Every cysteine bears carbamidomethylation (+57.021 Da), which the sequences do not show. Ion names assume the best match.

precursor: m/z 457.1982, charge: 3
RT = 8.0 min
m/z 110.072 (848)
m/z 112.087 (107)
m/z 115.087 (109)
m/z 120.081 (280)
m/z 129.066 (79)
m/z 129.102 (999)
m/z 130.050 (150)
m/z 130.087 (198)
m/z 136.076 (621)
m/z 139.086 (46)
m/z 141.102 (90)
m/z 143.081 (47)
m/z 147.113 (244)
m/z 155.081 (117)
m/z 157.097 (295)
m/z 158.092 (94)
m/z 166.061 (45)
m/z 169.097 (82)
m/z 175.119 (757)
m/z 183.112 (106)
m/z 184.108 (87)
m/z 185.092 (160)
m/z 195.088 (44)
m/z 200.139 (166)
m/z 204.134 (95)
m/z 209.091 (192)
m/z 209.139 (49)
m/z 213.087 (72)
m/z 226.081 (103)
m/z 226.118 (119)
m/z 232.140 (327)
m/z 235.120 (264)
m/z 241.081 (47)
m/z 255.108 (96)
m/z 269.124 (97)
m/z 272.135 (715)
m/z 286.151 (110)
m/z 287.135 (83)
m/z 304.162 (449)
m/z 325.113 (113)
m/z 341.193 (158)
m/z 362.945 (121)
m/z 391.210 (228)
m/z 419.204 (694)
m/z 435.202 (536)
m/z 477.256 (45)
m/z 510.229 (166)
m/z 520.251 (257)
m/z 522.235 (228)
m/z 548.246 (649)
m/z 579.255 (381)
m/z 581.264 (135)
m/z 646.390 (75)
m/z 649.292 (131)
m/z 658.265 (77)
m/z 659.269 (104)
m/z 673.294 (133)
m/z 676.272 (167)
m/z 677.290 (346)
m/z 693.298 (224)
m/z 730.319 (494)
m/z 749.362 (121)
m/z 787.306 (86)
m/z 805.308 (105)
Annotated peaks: [(175.119, "y1+ +R"), (304.162, "y2+ +E"), (435.202, "y3+ +M"), (522.235, "y4+ +S"), (579.255, "y5+ +G"), (693.298, "y6+ +N"), (272.135, "b2+ +RD"), (419.204, "b3+ +F"), (548.246, "b4+ +E"), (677.290, "b5+ +E"), (158.092, "y1-NH3+"), (286.151, "y2-H2O+"), (287.135, "y2-NH3+"), (676.272, "y6-NH3+"), (805.308, "y7-NH3+"), (255.108, "b2-NH3+"), (391.210, "a3+"), (520.251, "a4+"), (649.292, "a5+"), (112.087, "R-NH3 immonium"), (120.081, "F immonium")]
Top candidate: RDFEENGSMER (very strong, 99%)
Theoretical neutral mass: 1368.5728 Da | Precursor mass error: -0.0 ppm | Backbone bonds with an ion: 9 of 10 | Precursor neutral mass: 1368.573 Da

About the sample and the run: The digest was prepared with trypsin. Acquisition instrument: Q Exactive.